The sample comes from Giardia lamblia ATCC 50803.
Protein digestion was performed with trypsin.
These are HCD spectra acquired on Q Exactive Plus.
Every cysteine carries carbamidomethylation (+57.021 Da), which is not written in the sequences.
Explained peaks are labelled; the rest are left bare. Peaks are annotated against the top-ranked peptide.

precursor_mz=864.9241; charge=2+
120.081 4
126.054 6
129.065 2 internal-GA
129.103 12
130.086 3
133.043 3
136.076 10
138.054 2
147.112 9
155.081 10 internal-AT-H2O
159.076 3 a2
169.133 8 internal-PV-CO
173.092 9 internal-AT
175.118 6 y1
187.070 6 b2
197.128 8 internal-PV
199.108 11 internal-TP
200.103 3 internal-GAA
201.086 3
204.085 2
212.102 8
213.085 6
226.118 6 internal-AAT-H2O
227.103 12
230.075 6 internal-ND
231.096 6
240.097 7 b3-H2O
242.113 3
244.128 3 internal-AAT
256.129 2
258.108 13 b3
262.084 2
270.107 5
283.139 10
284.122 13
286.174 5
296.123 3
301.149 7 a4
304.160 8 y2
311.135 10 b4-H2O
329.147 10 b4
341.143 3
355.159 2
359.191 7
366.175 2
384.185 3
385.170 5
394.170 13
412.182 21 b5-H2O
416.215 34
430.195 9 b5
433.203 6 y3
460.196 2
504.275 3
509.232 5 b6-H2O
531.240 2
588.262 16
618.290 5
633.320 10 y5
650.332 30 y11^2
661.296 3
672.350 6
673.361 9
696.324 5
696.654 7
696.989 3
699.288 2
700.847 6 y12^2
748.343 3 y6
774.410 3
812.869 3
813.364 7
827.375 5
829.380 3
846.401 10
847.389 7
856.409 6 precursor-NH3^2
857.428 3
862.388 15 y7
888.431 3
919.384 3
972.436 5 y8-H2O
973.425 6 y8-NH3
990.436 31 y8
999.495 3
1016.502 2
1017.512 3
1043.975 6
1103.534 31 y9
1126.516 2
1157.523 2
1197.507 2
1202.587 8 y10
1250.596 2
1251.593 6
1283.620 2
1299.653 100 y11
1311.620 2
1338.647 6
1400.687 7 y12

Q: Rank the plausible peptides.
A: EGAATPVLQNDTVEER [99%]